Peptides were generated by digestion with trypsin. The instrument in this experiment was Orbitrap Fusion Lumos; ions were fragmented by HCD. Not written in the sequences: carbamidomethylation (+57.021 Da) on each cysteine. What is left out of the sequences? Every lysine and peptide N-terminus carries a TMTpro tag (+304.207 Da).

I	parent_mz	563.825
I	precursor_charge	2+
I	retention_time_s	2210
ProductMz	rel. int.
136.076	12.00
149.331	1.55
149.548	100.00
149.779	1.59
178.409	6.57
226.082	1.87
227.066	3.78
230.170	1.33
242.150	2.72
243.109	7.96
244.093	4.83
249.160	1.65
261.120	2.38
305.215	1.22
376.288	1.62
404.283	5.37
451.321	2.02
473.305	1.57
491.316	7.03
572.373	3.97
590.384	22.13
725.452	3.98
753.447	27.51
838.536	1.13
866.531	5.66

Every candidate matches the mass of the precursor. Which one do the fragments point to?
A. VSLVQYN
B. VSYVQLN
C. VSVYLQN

Select C (VSVYLQN). b and y ions matched: 2 for A, 3 for B and 6 for C.

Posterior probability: 0.99
Peaks accounted for: 136.076 imm. Y; 242.150 int. LQ; 243.109 y2-H2O; 244.093 y2-NH3; 261.120 y2; 305.215 intact tag; 376.288 a1; 404.283 b1; 473.305 b2-H2O; 491.316 b2; 572.373 b3-H2O; 590.384 b3; 725.452 a4; 753.447 b4; 838.536 a5; 866.531 b5